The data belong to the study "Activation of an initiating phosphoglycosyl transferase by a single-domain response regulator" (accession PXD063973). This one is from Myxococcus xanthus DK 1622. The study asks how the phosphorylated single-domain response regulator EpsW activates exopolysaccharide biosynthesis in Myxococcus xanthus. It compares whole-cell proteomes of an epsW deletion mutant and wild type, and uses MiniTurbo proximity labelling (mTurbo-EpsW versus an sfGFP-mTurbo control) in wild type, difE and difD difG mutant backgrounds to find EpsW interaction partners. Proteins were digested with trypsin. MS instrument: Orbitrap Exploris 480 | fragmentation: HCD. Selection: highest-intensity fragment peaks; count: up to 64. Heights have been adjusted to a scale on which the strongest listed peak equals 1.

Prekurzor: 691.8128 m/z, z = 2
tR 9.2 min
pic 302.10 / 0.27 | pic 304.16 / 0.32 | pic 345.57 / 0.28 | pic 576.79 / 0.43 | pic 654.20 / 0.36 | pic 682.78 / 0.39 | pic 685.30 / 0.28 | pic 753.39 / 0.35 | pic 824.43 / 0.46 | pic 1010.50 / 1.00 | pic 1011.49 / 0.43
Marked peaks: 753.39 -> y6, 824.43 -> y7, 1010.50 -> y9, 576.79 -> y11^2+, 302.10 -> b3
Candidates:
1. DDAAGEAYDKTAR - 0.90
Precursor mass error: +0.0 ppm | Bonds covered: 5 of 12 | Protein: tRNA N6-adenosine threonylcarbamoyltransferase (tsaD, Q1DAP3) | Protein positions: 159-171 | Precursor neutral mass: 1381.611 Da